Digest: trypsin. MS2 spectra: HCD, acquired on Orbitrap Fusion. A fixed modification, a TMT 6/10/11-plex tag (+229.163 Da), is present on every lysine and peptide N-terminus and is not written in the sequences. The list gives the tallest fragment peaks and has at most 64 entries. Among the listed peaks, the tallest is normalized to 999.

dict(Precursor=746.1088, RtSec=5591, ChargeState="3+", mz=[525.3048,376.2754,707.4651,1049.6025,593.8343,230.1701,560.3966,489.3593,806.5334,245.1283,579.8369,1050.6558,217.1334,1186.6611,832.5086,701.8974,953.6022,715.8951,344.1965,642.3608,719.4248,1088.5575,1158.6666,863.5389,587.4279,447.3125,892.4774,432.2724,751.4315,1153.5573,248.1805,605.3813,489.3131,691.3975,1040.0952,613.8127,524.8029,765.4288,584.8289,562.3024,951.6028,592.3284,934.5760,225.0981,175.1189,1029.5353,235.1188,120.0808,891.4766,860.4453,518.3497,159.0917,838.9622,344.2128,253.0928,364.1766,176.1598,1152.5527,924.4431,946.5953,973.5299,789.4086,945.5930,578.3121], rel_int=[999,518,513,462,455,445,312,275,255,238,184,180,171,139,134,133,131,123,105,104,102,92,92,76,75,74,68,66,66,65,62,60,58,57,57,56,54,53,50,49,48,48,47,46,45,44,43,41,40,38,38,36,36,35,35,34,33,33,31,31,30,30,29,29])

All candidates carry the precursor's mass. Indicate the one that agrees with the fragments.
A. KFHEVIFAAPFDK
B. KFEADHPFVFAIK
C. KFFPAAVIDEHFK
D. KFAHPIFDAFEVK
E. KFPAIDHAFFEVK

Choice B, KFEADHPFVFAIK. Count the b and y ions that match: 2 for A, 19 for B, 2 for C, 2 for D and 2 for E.

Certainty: firm
Ion assignments: y1+ (376.2754), y2+ (489.3593), y3+ (560.3966), y4+ (707.4651), y5+ (806.5334), y6+ (953.6022), y7+ (1050.6558), b1+ (587.4279), b3+ (863.5389), b3++ (432.2724), b4+ (934.5760), b5+ (1049.6025), b5++ (525.3048), b6+ (1186.6611), b6++ (593.8343), b7++ (642.3608), b8++ (715.8951), b9++ (765.4288), b10++ (838.9622), b6-H2O++ (584.8289), a6+ (1158.6666), int. PF-CO (217.1334), int. DH-CO (225.0981), int. HP (235.1188), int. PF (245.1283), int. DH (253.0928), int. PFV (344.1965), int. PFVFA (562.3024), imm F (120.0808), whole tag (230.1701)